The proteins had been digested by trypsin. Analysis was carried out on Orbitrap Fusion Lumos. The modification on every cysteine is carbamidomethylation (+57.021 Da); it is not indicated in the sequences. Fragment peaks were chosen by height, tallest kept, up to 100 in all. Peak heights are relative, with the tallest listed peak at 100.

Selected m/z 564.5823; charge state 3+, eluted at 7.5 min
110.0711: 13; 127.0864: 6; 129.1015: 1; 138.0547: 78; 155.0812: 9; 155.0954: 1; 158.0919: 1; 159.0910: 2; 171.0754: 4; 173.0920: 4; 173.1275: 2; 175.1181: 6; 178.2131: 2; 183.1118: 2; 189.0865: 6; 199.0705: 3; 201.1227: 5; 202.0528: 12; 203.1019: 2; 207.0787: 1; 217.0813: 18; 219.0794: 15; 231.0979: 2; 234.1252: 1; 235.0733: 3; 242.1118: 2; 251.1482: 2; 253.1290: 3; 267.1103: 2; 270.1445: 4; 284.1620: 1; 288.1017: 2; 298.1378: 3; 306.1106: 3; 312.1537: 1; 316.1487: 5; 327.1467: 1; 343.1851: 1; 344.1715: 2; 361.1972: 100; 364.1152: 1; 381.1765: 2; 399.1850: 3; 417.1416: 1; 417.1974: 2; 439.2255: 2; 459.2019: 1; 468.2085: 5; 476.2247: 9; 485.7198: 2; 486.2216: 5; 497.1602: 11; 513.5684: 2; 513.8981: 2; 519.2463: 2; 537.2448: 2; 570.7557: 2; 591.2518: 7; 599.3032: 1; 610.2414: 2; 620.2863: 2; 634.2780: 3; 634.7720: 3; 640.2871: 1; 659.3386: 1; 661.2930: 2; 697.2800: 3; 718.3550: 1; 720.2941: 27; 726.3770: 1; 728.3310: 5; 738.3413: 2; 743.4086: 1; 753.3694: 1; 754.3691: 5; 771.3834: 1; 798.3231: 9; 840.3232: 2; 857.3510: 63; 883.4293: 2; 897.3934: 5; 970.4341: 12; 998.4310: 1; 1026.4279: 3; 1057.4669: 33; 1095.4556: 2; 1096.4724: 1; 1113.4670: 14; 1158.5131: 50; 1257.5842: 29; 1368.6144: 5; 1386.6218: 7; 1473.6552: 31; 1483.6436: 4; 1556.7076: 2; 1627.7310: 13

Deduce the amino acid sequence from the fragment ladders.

For the precursor at m/z 564.5823 in charge state 3+, the neutral mass is 1690.725 Da.

y ladder (C-terminus first), start = water + proton (19.018):
y1 175.1181: +156.1003 = R
y2 361.1972: +186.0791 = W
y3 476.2247: +115.0275 = D
y4 591.2518: +115.0271 = D
y5 720.2941: +129.0423 = E
y6 857.3510: +137.0569 = H
y7 970.4341: +113.0831 = L/I
y8 1057.4669: +87.0328 = S
y9 1158.5131: +101.0462 = T
y10 1257.5842: +99.0711 = V
y11 1386.6218: +129.0376 = E
y12 1473.6552: +87.0334 = S
Last y -> MH+ (whole peptide): 218.08 = maybe A + M(+15.99), or M + S; order not shown

With a proton (1.007) as the starting point, the b ladder from the N-terminus reads:
b2 219.0794: +218.0721 = maybe A + M(+15.99), or M + S; order not shown
b3 306.1106: +87.0312 = S

So far the sequence reads [218.0721 Da]SEVTSLHEDDWR, with masses in place of the unread parts. L is written for L/I.

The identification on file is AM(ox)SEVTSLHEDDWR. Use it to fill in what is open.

AM(ox) weighs 218.073, for the gap of 218.0721.
The whole peptide comes to 1690.726 Da, against 1690.725 measured.

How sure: 99%
Interpreted peaks: 361.1972 y2 | 857.3510 y6 | 1158.5131 y9 | 1057.4669 y8 | 1473.6552 y12 | 1257.5842 y10 | 720.2941 y5 | 217.0813 int(SE) | 219.0794 b2 | 110.0711 imm(H) | 970.4341 y7 | 497.1602 int(HEDD) | 155.0812 b2-64 | 476.2247 y3 | 1386.6218 y11 | 591.2518 y4 | 175.1181 y1 | 189.0865 int(TS) | 201.1227 int(VT) | 728.3310 y12-18^2+ | 316.1487 int(SEV) | 1368.6144 y11-18 | 171.0754 int(TS-18) | 298.1378 int(SEV-18) | 306.1106 b3 | 235.0733 int(M(ox)S) | 199.0705 int(SE-18) | 173.1275 int(VT-28) | 288.1017 b3-18 | 485.7198 y7^2+ | 439.2255 int(TSLH) | 242.1118 b3-64 | 159.0910 imm(W) | 417.1974 int(SEVT) | 183.1118 int(VT-18) | 344.1715 y2-17 | 570.7557 y9-18^2+ | 251.1482 int(LH) | 840.3232 y6-17 | 620.2863 y10-18^2+ | 267.1103 int(HE) | 207.0787 int(M(ox)S-28) | 771.3834 b8-64 | 158.0919 y1-17 | 417.1416 b4-18 | 364.1152 int(M(ox)SE) | 343.1851 y2-18 | 459.2019 y3-17